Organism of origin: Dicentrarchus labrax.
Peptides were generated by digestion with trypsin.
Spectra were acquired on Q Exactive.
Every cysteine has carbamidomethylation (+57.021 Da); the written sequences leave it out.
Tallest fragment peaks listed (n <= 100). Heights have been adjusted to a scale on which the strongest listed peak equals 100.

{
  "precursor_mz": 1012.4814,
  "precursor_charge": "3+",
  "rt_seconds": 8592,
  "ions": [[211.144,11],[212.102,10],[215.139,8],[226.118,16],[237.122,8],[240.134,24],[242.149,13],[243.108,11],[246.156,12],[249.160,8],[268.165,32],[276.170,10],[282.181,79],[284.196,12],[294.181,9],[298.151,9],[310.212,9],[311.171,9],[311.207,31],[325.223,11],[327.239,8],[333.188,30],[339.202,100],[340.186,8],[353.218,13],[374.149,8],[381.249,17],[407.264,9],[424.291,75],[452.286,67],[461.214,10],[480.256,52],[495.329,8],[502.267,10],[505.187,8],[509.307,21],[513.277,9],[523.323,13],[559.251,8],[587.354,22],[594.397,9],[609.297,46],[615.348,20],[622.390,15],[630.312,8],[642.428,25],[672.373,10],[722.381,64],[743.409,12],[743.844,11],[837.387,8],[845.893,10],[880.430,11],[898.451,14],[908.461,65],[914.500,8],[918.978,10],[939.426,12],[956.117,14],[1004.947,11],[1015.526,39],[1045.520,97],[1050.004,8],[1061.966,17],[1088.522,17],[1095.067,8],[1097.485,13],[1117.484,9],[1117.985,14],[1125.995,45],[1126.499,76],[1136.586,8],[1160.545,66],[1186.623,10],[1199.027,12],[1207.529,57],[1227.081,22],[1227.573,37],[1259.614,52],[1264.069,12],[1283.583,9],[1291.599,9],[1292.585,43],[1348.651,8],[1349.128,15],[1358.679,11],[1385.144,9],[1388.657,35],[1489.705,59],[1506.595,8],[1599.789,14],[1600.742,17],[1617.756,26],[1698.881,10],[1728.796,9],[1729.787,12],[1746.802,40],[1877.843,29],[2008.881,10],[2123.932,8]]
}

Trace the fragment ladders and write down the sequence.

A precursor at m/z 1012.4814 with charge 3+ means a neutral mass of 3034.422 Da.

y ladder as read from the C-terminus, with water plus a proton (19.018) as the base:
y2 246.156: +227.138 = possibly A + R, or L/I + N, or Q + V
y3 333.188: +87.032 = S
y4 480.256: +147.068 = F
y5 609.297: +129.041 = E
y6 722.381: +113.084 = L/I
y7 908.461: +186.080 = W
y8 1045.520: +137.059 = H
y9 1160.545: +115.025 = D
y10 1259.614: +99.069 = V
y11 1388.657: +129.043 = E
y12 1489.705: +101.048 = T
y13 1617.756: +128.051 = Q
y14 1746.802: +129.046 = E
y15 1877.843: +131.041 = M
y16 2008.881: +131.038 = M
Delta mass, final y ion to intact peptide (MH+): 1026.55 = a gap that this step does not resolve

b ions: N-terminus first, starting mass one proton (1.007):
b? 268.165: +267.158 = a gap that this step does not resolve
b? 339.202: +71.037 = A
b? 452.286: +113.084 = L/I
b? 509.307: +57.021 = G
b? 622.390: +113.083 = L/I

b 622.390 plus y 2008.881 differs from the neutral mass plus two protons by 405.17 = a gap that this step does not resolve

These steps get as far as <gap 267.158>ALGL<gap 405.17>MMEQTEVDHWLEFS<gap 227.138>, leaving the gaps open. Read L as L or I.

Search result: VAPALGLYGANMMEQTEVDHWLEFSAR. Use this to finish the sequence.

267.158 Da is VAP, whose residues add up to 267.158.
405.17 Da is YGAN, whose residues add up to 405.165.
227.138 Da is AR, whose residues add up to 227.138.
Total: 3034.432 Da calculated, 3034.422 Da from the precursor.

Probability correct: 0.99
Ions assigned:
240.134: internal APA
242.149: internal ALG
243.108: internal GAN
246.156: y2
268.165: b3
282.181: internal PAL
284.196: internal LGL
311.207: a4
333.188: y3
339.202: b4
353.218: internal APAL
374.149: internal GANM
424.291: a5
452.286: b5
480.256: y4
509.307: b6
594.397: a7
609.297: y5
622.390: b7
630.312: y10^2
722.381: y6
908.461: y7
939.426: y15^2
1004.947: y16^2
1045.520: y8
1061.966: y17^2
1097.485: y18^2
1117.484: y19-NH3^2
1117.985: y19-NH3^2+i
1125.995: y19^2
1126.499: y19^2+i
1160.545: y9
1207.529: y20^2
1259.614: y10
1264.069: y21^2
1283.583: y22-H2O^2
1292.585: y22^2
1349.128: y23^2
1388.657: y11
1489.705: y12
1600.742: y13-NH3
1617.756: y13
1728.796: y14-H2O
1729.787: y14-NH3
1746.802: y14
1877.843: y15
2008.881: y16
Probable co-eluting peptide: FKPLEAIDVANSVTYVLSAPPHVQIGDVQMRPVEQLS, charge 4, m/z 1012.78; its peaks: b2 276.170, b5 615.348, b8 914.500, y10 1186.623, y12 1358.679, y15 1698.881